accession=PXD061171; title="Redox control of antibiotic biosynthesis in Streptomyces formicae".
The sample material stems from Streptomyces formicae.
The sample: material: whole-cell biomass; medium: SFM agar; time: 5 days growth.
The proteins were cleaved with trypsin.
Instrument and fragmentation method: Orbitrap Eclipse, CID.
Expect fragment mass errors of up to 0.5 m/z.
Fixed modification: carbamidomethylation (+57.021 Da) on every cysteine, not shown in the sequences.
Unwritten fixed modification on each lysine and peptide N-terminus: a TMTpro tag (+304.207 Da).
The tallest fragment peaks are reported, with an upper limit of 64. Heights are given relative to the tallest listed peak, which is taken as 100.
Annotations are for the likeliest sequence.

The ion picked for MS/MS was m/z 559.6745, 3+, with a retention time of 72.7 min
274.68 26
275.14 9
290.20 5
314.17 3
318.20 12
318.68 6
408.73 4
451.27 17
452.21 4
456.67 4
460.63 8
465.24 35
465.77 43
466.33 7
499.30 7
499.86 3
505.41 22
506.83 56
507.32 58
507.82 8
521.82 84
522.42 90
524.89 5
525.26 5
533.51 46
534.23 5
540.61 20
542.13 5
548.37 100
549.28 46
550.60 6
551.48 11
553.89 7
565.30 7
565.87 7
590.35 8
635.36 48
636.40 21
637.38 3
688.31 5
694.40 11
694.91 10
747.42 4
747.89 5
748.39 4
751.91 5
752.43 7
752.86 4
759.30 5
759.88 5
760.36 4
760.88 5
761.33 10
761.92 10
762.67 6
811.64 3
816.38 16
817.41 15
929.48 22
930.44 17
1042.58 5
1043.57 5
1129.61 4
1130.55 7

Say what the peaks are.
451.27 = y1+ +K, 548.37 = y2+ +P, 274.68 = y2++, 635.36 = y3+ +S, 318.20 = y3++, 590.35 = b3+ +VDA, 816.38 = b5+ +PE, 408.73 = b5++, 929.48 = b6+ +L, 465.24 = b6++, 1042.58 = b7+ +I, 521.82 = b7++, 1129.61 = b8+ +S, 565.30 = b8++, 452.21 = y1+ isotope, 549.28 = y2+ isotope, 636.40 = y3+ isotope, 930.44 = b6+ isotope

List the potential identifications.
VDAPELISPK
Reliability: secure
Alternatives: none found